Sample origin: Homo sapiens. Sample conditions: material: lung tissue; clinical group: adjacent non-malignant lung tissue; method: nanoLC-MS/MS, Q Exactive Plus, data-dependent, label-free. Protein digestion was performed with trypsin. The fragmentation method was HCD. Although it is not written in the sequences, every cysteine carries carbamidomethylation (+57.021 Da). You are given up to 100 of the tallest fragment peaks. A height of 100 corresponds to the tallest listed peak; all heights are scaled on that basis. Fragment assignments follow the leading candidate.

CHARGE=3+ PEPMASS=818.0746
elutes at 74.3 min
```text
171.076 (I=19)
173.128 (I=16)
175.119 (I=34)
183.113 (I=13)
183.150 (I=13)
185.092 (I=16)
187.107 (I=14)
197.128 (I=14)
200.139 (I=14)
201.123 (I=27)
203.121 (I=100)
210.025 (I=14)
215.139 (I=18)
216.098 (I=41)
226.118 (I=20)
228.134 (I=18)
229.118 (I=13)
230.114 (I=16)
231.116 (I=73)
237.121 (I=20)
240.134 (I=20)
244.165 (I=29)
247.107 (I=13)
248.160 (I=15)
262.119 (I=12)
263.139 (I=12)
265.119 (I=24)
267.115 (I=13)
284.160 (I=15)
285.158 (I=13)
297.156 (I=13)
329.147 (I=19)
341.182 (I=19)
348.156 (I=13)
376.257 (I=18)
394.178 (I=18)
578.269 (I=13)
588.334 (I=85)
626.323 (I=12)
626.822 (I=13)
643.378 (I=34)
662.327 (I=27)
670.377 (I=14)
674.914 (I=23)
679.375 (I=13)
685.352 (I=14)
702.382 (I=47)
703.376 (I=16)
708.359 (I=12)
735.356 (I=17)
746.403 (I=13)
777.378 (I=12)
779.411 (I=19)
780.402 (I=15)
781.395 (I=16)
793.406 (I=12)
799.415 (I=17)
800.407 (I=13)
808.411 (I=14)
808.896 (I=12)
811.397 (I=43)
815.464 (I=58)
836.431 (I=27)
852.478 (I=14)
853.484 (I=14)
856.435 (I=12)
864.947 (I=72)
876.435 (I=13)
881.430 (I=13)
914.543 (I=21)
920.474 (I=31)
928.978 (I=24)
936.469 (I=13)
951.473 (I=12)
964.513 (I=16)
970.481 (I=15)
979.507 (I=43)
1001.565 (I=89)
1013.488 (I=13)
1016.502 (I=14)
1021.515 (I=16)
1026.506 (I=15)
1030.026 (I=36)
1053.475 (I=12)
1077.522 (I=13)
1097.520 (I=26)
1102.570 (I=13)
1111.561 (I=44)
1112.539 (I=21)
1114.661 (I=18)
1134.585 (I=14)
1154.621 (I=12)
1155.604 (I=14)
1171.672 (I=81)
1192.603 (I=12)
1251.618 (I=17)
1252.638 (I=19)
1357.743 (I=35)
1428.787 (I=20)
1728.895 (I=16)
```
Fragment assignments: 248.16 -> y2+ +TK, 376.26 -> y3+ +K, 588.33 -> y5+ +PN[Deamidated], 702.38 -> y6+ +N, 815.46 -> y7+ +L, 914.54 -> y8+ +V, 1001.57 -> y9+ +S, 1114.66 -> y10+ +I, 1171.67 -> y11+ +G, 1357.74 -> y12+ +W, 679.38 -> y12++, 1428.79 -> y13+ +A, 779.41 -> y14++ +E, 836.43 -> y16++ +GG, 1728.90 -> y17+ +G, 864.95 -> y17++, 928.98 -> y18++ +Q, 979.51 -> y19++ +T, 1030.03 -> y20++ +T, 1111.56 -> y21++ +Y, 231.12 -> b2+ +VM, 394.18 -> b3+ +Y, 685.35 -> y6-NH3+, 1154.62 -> y11-NH3+, 670.38 -> y12-H2O++, 799.42 -> y15-NH3++, 856.44 -> y17-NH3++, 920.47 -> y18-NH3++, 970.48 -> y19-H2O++, 1021.52 -> y20-NH3++, 1102.57 -> y21-H2O++, 578.27 -> b5-H2O+, 203.12 -> a2+, 173.13 -> internal IS-CO, 183.11 -> internal IS-H2O, 187.11 -> internal SV, 200.14 -> internal LN-CO, 201.12 -> internal IS, 228.13 -> internal LN, 230.11 -> internal TQ, 247.11 -> internal YT-H2O, 265.12 -> internal YT, 341.18 -> internal PN[Deamidated]K
Likeliest peptide: VMYTTQGGGEAWGISVLNPN[Deamidated]KTK - 99%
Modifications: deamidation on N20; Molecular formula: C108H170N28O35S; Precursor error: -3.4 ppm; Protein match: Macrosialin (CD68, P34810); Residues: 180-202; Residues the ladder does not order: V1-M2, P19-N20, T22-K23